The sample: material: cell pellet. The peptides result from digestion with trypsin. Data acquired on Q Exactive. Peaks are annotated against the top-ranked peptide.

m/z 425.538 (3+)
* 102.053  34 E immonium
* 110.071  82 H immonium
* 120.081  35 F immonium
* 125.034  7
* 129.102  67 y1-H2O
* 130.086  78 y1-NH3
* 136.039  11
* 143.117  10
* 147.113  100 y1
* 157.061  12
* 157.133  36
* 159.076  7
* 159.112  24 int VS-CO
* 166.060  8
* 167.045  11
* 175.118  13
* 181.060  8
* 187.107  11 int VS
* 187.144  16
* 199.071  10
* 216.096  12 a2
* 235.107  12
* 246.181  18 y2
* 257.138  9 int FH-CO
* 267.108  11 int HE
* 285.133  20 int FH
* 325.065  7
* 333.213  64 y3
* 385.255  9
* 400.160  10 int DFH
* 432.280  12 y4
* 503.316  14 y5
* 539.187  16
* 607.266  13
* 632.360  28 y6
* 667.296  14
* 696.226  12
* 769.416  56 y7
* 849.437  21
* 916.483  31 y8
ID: NEDFHEAVSVK
Assignment confidence: near certain, 99%
Formula: C55H83N15O20
Cleavages seen: 8 of 10
Protein: Dipeptidase (HMPREF9195_01926, A0AA87NL07)
Precursor neutral mass: 1273.592 Da
Stretches of unproven order: N1-D3